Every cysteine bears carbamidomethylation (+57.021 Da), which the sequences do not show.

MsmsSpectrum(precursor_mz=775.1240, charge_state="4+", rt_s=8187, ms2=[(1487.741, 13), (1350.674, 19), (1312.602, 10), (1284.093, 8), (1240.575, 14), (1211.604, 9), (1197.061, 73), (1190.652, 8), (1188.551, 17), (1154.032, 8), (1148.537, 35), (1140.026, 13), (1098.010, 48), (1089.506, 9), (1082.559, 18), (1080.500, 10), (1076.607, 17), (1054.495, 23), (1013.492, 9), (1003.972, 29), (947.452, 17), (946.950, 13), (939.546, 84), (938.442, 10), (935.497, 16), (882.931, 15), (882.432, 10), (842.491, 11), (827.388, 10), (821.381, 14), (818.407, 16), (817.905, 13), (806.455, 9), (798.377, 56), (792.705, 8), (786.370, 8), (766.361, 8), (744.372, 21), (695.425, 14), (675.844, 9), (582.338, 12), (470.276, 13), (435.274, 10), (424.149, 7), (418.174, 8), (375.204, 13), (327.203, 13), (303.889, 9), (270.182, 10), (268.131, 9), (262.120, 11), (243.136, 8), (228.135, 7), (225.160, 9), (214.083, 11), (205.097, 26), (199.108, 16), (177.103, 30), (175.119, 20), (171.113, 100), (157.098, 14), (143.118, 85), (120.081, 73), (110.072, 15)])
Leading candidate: AVVGFGSSPTSTNEEFHCNHPFLFFIR
Confidence: firm
Modifications: only the fixed ones; Molecular formula: C142H201N37O40S; Backbone bonds with an ion: 24 of 26; Source protein: Serpin B3 (SERPINB3, P29508); Observed mass: 3096.467 Da
Annotation:
175.12 y1
435.27 y3
582.34 y4
695.43 y5
842.49 y6
939.55 y7
470.28 y7²⁺
1076.61 y8
1190.65 y9
1350.67 y10
675.84 y10²⁺
1487.74 y11
744.37 y11²⁺
817.91 y12²⁺
882.43 y13²⁺
946.95 y14²⁺
1003.97 y15²⁺
1054.50 y16²⁺
1098.01 y17²⁺
1148.54 y18²⁺
1197.06 y19²⁺
798.38 y19³⁺
1240.58 y20²⁺
827.39 y20³⁺
1284.09 y21²⁺
1312.60 y22²⁺
171.11 b2
270.18 b3
327.20 b4
938.44 y14-NH3²⁺
1089.51 y17-NH3²⁺
1140.03 y18-NH3²⁺
1188.55 b13-NH3
143.12 a2
157.10 internal VG
177.10 internal GF-CO
199.11 internal PT
205.10 internal GF
262.12 internal GFG
110.07 immonium H
120.08 immonium F
818.41 y12²⁺ 13C
882.93 y13²⁺ 13C
947.45 y14²⁺ 13C

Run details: Source organism: Homo sapiens. Ions fragmented via HCD.